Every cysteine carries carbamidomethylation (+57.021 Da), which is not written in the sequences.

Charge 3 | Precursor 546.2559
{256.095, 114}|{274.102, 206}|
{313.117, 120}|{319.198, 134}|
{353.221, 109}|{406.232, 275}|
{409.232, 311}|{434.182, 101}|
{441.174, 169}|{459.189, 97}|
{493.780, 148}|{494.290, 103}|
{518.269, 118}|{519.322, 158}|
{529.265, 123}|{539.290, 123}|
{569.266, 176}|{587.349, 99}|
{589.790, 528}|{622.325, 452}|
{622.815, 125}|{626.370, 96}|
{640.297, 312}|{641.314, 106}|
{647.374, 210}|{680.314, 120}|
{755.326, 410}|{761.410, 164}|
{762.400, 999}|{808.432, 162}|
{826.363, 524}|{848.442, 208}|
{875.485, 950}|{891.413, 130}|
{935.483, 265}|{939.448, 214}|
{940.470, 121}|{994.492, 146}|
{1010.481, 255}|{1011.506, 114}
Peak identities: 409.232 y3 | 569.266 y4 | 640.297 y5 | 755.326 y6 | 826.363 y7 | 939.448 y8 | 1010.481 y9 | 589.790 y11++ | 274.102 b3 | 459.189 b5 | 256.095 b3-H2O | 313.117 b4-H2O | 441.174 b5-H2O | 353.221 int PAAL
Proposed sequence: DGTGQPAALADACPHR
Estimated probability: 99%
PTMs: only the fixed ones
Elemental formula: C66H105N23O24S
Monoisotopic mass: 1635.7424 Da
Precursor mass error: +2.1 ppm
Bonds covered: 9 of 15
Source protein: Iron-sulfur cluster-binding protein, Rieske family (MXAN_6489, Q1CYB2)
Position in protein: 39-54
Taxon: Myxococcus xanthus
Precursor neutral mass: 1635.746 Da
Stretches of unproven order: D1-T3, G4-Q5, P6-A7, P14-R16
Probable second peptide in the scan: GCIDQLSTAK [z=2] - 319.198 y3 | 406.232 y4 | 647.374 y6 | 762.400 y7 | 875.485 y8

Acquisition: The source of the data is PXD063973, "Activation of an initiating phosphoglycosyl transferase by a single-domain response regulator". Sample organism: Myxococcus xanthus DK 1622. The sample: strain: DK1622 background; material: cells. Enzyme: trypsin. The instrument was Orbitrap Exploris 480, and the fragmentation method was HCD.